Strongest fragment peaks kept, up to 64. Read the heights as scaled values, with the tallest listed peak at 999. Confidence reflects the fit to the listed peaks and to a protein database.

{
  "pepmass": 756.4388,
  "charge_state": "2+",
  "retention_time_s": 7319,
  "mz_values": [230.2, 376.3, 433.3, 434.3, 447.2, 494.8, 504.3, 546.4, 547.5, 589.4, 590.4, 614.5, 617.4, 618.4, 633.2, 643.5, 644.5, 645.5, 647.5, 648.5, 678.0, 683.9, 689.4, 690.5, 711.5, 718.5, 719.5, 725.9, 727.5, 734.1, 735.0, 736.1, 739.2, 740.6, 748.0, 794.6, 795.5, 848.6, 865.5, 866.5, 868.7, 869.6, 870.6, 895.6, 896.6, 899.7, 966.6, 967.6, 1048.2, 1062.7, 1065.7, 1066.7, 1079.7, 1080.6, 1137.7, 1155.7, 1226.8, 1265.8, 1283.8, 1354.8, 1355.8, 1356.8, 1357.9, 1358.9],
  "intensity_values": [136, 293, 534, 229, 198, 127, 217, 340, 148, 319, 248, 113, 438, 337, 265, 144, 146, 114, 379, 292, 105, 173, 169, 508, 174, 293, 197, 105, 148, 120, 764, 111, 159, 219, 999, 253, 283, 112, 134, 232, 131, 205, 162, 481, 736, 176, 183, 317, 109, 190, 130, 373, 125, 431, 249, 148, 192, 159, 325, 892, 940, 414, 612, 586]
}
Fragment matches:
376.3: y1
433.3: y2
546.4: y3
647.5: y4
794.6: y5
895.6: y6
1065.7: y8
447.2: b2
504.3: b3
617.4: b4
718.5: b5
865.5: b6
966.6: b7
1079.7: b8
589.4: a4
547.5: y3 iso1
Candidates:
1. (+229.16)-GC(+57.02)GITFTLGK(+229.16)	very high
Share of listed intensity explained: 24% | From protein: Mitochondrial enolase superfamily member 1 (ENOSF1, Q7L5Y1) | Location: 51-60 | Order taken from the database: G1-C2

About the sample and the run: Sample: Homo sapiens. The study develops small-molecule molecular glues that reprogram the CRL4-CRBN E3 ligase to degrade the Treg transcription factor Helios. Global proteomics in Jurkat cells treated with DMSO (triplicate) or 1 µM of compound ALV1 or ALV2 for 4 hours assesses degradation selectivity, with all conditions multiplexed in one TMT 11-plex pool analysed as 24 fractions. Experimental condition: run type: fraction series; strain: Jurkat; material: cells; health: T-cell acute lymphoblastic leukemia cell line; time: 4 hours; tmt channels: vehicle (DMSO) x3, ALV1 1 µM, ALV2 1 µM; fraction: 17. Protease for the digest: trypsin. Peptides were fragmented with CID and the spectra were recorded on Orbitrap Fusion Lumos. Low-resolution MS/MS; allow 0.5 m/z on fragment masses.